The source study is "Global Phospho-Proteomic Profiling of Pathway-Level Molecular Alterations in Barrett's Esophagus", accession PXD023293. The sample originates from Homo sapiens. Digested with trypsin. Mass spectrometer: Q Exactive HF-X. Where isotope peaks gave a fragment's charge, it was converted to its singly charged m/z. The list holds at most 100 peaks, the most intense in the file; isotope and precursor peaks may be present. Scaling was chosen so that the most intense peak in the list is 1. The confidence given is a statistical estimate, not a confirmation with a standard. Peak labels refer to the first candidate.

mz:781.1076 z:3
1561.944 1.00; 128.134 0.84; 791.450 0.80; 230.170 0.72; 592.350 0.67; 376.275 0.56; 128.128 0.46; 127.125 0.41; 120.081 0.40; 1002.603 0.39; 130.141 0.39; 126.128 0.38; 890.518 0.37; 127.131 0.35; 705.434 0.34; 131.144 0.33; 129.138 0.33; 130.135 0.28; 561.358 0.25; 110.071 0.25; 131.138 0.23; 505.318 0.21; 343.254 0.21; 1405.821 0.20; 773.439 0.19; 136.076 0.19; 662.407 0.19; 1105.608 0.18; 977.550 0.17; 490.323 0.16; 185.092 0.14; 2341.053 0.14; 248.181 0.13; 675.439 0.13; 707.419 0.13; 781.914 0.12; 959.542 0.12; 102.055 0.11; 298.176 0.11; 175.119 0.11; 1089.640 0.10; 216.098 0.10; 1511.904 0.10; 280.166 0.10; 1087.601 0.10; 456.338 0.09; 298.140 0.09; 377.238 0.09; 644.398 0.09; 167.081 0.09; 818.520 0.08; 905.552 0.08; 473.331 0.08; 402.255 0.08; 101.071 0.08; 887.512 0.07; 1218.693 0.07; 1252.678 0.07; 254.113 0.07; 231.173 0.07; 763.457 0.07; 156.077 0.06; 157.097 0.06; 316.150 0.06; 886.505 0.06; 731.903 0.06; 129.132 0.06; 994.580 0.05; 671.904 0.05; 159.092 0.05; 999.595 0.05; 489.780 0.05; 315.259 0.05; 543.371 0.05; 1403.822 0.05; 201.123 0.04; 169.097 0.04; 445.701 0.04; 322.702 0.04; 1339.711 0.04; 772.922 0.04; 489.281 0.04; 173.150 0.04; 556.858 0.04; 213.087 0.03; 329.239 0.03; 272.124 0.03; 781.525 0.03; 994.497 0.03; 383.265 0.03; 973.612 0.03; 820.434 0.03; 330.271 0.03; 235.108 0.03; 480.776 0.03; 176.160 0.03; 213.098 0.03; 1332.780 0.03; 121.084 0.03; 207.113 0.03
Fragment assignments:
y1 376.275
y2 505.318
y3 592.350
y4 705.434
y5 818.520
y6 905.552
y7 1002.603
y8 1089.640
b1 377.238
b2 490.323
b3 561.358
b4 662.407
b5 791.450
b6 890.518
b7 977.550
b8 1105.608
b9 1252.678
b10 1339.711
y9-H2O 1218.693
b4-H2O 644.398
b5-H2O 773.439
b7-H2O 959.542
b8-H2O 1087.601
a5 763.457
internal-SP-CO 157.097
internal-SP-H2O 167.081
internal-SP 185.092
internal-SL 201.123
internal-FS-CO 207.113
internal-SQ 216.098
internal-FS 235.108
internal-SPS-H2O 254.113
internal-SPS 272.124
internal-PSL-H2O 280.166
internal-EVS-H2O 298.140
internal-PSL 298.176
internal-EVS 316.150
immonium Q 101.071
immonium E 102.055
immonium F 120.081
whole tag 230.170
reporter ion 126.128
reporter ion 127.125
reporter ion 127.131
reporter ion 128.128
reporter ion 128.134
reporter ion 129.132
reporter ion 129.138
reporter ion 130.135
reporter ion 130.141
reporter ion 131.138
reporter ion 131.144
immonium F M+1 121.084
whole tag M+1 231.173
Peptide: (+229.16)-FLATEVSQFSPSLISEK(+229.16)
Reliability: almost certain, 99%
Next best: none in contention
Modifications: a TMT 6/10/11-plex tag on the N-terminus and a TMT 6/10/11-plex tag on K17 | Molecular formula: C102[13C]8H175N21[15N]2O32 | Theoretical neutral mass: 2340.2983 Da | Matched intensity: 74% | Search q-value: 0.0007 | Source protein: Metal transporter CNNM4 (CNNM4, Q6P4Q7) | Residues: 557-573 | Measured neutral mass: 2340.301 Da | Order not shown by the fragments: none